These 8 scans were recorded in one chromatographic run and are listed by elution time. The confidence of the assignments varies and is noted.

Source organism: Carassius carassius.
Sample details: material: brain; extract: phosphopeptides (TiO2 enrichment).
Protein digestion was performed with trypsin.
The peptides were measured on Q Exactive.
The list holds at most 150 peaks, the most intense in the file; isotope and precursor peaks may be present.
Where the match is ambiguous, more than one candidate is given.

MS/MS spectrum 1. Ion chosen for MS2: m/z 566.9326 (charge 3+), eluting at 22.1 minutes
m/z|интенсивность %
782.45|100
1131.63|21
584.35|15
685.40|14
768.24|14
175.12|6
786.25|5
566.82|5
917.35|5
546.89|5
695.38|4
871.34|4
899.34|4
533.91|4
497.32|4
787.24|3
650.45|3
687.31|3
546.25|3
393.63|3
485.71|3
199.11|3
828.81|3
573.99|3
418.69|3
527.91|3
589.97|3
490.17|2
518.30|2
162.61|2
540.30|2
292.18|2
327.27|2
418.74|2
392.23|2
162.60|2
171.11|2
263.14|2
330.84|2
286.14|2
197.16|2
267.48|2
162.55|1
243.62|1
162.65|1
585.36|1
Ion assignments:
mz,ion
171.11,int. PT-CO
199.11,int. PT
286.14,int. PTS
393.63,b7-H2O^2
497.32,y4
584.35,y5
585.36,y5 M+1
685.40,y6
782.45,y7
786.25,b7-H2O
899.34,b8-H2O
917.35,b8
Match: EGDHS(ph)PTIPTSPRPK
Probability: 80%
Lower-ranked matches: something unlisted - 20%
Measured neutral mass: 1697.776 Da

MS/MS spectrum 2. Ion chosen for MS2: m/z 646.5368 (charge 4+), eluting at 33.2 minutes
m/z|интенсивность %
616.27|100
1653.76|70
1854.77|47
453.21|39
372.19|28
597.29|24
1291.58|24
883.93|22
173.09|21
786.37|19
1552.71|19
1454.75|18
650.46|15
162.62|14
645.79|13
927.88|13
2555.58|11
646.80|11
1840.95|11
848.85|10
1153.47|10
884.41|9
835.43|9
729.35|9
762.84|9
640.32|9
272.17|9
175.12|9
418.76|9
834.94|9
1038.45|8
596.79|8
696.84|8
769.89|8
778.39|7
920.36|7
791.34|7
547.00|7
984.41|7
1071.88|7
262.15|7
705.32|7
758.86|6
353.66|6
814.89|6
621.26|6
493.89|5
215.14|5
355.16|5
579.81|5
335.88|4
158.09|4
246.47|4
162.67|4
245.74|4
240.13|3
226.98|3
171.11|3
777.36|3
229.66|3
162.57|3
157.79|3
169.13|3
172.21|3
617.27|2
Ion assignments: no assignments
Match: unidentified
Measured neutral mass: 2582.118 Da

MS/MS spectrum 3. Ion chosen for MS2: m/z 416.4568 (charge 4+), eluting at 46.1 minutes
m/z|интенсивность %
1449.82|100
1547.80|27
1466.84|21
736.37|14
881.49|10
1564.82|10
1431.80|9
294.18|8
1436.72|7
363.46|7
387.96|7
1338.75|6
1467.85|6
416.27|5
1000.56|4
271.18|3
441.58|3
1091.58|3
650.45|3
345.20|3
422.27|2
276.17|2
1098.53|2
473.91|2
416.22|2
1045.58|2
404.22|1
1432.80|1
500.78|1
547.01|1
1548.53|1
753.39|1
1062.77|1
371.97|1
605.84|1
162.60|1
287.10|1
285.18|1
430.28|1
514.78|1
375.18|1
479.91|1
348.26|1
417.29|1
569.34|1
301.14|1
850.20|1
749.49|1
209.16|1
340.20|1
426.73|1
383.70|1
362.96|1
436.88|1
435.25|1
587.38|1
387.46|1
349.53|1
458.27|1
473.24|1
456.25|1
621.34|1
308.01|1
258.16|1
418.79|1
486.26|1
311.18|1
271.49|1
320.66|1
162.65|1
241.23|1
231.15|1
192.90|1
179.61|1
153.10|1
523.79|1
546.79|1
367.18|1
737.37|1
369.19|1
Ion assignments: no assignments
Match: no reliable match
Measured neutral mass: 1661.798 Da

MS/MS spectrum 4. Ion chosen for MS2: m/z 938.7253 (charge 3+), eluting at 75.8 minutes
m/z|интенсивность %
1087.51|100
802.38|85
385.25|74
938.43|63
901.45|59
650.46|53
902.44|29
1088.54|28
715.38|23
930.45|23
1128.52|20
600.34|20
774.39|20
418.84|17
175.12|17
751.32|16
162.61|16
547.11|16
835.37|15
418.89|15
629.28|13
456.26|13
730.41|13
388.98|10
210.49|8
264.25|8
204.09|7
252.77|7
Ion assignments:
mz,ion
175.12,y1
385.25,y3
456.26,b4
600.34,y5
629.28,b11-H3PO4^2
715.38,y6
751.32,b13-H3PO4^2
774.39,a7
802.38,b7
901.45,y7
930.45,b8
1087.51,y9
1128.52,b10-H3PO4
Match: RIADC(cam)SVQT(ph)DEEDQGEWDSQPIR
Probability: 98%
Lower-ranked matches: none close
Precursor mass error: -2.1 ppm | Bond coverage: 9 of 22 | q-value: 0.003 | Source protein: LOW QUALITY PROTEIN: protein bassoon (bsnb, A0A6P6QFA5) | Measured neutral mass: 2813.154 Da

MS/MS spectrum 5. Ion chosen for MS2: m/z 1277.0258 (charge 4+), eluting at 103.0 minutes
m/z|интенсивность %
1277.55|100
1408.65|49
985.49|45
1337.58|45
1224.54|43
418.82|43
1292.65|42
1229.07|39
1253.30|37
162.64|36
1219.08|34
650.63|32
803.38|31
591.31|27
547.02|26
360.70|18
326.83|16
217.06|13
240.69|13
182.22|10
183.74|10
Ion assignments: no assignments
Match: no confident match
Measured neutral mass: 5104.074 Da

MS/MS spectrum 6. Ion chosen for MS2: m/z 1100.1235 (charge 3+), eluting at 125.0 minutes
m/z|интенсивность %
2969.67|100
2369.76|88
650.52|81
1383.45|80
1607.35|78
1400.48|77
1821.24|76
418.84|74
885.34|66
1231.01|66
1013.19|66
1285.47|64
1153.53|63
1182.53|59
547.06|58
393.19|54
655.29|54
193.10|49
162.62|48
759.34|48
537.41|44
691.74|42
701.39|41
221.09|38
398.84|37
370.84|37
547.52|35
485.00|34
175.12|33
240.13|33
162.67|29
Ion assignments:
mz,ion
175.12,y1
193.10,a2
221.09,b2
393.19,y3
655.29,y5
885.34,y7
1231.01,y21^2
1285.47,y11-H3PO4
1383.45,y11
1400.48,y12-H3PO4
Match: GYSSLDQSPDEKPLVALDTDS(ph)DDDFDMSR
Probability: 80%
Lower-ranked matches: GYSSLDQSPDEKPLVALDT(ph)DSDDDFDMSR - 10%
Measured neutral mass: 3297.349 Da

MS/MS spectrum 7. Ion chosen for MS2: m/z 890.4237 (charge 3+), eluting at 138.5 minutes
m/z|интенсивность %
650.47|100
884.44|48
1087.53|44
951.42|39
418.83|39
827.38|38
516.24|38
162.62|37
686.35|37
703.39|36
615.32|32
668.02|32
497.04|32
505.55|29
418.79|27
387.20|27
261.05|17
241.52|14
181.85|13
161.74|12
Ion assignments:
mz,ion
387.20,y3
516.24,y4
615.32,y5
686.35,y6
703.39,b5
884.44,y8
Match: KQLWFPANYVEEIS(ph)PTAVEPDR
Probability: 80%
Lower-ranked matches: KQLWFPANY(ph)VEEISPTAVEPDR - 10%
Measured neutral mass: 2668.249 Da

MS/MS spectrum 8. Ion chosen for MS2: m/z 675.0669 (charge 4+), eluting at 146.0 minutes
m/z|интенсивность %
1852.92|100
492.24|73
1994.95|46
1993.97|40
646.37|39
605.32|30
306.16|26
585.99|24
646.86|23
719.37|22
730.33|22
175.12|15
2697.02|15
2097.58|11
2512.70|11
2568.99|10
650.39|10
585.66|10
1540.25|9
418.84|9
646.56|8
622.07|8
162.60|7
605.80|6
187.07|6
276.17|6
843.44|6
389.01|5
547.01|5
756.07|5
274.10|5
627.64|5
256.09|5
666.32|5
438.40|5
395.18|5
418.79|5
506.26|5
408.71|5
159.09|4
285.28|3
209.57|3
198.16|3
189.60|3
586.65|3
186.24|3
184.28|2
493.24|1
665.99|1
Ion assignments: no assignments
Match: no peptide assigned
Measured neutral mass: 2696.238 Da